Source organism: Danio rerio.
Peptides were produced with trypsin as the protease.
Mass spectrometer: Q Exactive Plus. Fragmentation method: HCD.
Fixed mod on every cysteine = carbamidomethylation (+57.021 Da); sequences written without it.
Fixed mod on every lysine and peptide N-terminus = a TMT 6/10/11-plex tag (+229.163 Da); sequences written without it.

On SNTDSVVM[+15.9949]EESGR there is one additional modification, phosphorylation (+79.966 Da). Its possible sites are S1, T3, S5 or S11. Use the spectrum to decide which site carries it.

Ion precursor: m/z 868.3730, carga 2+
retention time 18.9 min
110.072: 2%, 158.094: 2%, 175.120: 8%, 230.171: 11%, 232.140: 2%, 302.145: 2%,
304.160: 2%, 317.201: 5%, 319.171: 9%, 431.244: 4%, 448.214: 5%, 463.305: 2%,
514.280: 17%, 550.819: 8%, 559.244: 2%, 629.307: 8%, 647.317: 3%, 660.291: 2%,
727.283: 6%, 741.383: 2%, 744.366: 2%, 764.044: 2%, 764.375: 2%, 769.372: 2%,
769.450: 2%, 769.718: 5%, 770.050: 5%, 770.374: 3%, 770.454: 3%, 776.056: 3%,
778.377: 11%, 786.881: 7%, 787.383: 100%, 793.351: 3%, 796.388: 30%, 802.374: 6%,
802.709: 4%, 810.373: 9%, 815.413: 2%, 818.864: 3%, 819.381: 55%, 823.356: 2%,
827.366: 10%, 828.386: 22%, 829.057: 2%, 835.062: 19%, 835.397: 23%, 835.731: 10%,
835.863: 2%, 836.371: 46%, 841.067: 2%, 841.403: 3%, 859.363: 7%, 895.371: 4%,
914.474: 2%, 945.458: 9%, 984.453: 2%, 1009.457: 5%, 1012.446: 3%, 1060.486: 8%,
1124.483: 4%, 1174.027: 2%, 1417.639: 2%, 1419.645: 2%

The site that agrees with b1 at 317.201 and b2 at 431.244 is T3 and not S1. A fit to b4 at 727.283, y9 at 1009.457 and y10 at 1124.483 is obtained with T3 and not with S5. Modification at T3 explains y3 at 319.171, y4 at 448.214 and b4 at 727.283; modification at S11 does not. site: T3 | peptide: SNT[+79.9663]DSVVM[+15.9949]EESGR.

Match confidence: almost certain, 99%
Fragment ions:
175.120 y1
232.140 y2
319.171 y3
448.214 y4
823.356 y7
1009.457 y9
1124.483 y10
317.201 b1
431.244 b2
727.283 b4
1012.446 b7
158.094 y1-17
302.145 y3-17
559.244 y5-18
660.291 y6-64
945.458 y9-64
1060.486 y10-64
514.280 b3-98
629.307 b4-98
815.413 b6-98
895.371 b6-18
914.474 b7-98
984.453 a7
819.381 p-98^2+
836.371 p-64^2+
859.363 p-18^2+
230.171 cleaved tag